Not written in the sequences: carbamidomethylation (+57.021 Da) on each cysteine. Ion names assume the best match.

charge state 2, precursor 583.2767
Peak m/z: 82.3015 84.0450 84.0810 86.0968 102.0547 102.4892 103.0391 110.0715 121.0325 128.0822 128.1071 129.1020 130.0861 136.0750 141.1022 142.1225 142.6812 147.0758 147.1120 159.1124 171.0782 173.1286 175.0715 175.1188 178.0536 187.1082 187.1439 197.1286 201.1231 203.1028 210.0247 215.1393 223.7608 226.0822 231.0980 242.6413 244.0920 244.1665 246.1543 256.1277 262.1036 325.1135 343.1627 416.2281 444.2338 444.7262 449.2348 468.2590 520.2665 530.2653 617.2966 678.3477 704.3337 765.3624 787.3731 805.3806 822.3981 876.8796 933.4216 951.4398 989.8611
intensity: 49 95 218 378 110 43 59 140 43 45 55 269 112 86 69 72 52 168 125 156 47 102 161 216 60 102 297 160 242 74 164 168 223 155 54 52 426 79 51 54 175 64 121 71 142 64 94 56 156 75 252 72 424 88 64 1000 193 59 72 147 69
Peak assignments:
175.1188  y1
416.2281  y4
530.2653  y5
617.2966  y6
704.3337  y7
805.3806  y8
175.0715  b2
262.1036  b3
787.3731  y8-H2O
244.0920  b3-H2O
343.1627  b4-H2O
147.0758  a2
Possible identities:
  SSSVTSSNGPSR, 0.99
Modified residues: none; Elemental formula: C44H76N16O21; Precursor mass error: +1.5 ppm; Intensity explained: 36%; Protein match: Arrestin-related trafficking adapter 3 (ALY2, P47029); Precursor neutral mass: 1164.539 Da; Order not shown by the fragments: G9-S11

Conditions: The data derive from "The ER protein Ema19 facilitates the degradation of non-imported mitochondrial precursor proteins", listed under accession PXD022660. The study's record names Chlamydomonas reinhardtii and Saccharomyces cerevisiae. The study asks how the ER membrane protein Ema19 affects the fate of mitochondrial precursor proteins that fail to be imported in yeast. The sample: material: cell lysate; medium: full medium with 2% glucose; extract: GFP-Trap co-immunoprecipitation, on-bead tryptic digest. Digestion of the proteins employed trypsin. Instrument for these spectra: Q Exactive HF. Peaks come from MaxQuant's processed lists, in which most multiply charged fragments are given as 1+.